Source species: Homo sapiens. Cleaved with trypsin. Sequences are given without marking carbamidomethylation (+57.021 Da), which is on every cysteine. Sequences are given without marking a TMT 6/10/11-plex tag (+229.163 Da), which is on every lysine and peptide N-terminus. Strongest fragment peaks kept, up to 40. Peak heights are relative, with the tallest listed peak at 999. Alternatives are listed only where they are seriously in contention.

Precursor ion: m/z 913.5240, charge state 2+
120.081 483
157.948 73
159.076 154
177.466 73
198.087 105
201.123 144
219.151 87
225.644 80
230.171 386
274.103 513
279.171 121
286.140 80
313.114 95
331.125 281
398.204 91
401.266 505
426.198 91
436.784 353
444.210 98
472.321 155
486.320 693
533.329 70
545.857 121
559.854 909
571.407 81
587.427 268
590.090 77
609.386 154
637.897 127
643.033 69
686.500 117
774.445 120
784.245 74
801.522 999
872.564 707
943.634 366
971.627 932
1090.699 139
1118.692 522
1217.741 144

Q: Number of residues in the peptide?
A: It contains 13 residues.

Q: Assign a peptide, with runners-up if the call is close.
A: KVDAVFVGTGDLF
Probability: 99%
Next best: none

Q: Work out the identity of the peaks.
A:
* 120.08 = F immonium
* 159.08 = int(GT)
* 230.17 = cleaved tag
* 274.10 = int(TGD)
* 279.17 = y2
* 286.14 = int(VDA)
* 331.13 = int(GTGD)
* 559.85 = b6++
* 587.43 = b1
* 609.39 = b7++
* 637.90 = b8++
* 686.50 = b2
* 774.45 = b11++
* 801.52 = b3
* 872.56 = b4
* 943.63 = a5
* 971.63 = b5
* 1090.70 = a6
* 1118.69 = b6

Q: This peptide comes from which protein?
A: Pyridoxal kinase (PDXK, O00764), residues 225 to 237.

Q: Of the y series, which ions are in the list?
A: y2.

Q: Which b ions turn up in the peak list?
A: b1, b2, b3, b4, b5, b6, b7, b8 and b11.

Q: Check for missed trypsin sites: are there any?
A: 1 left uncut: after K1.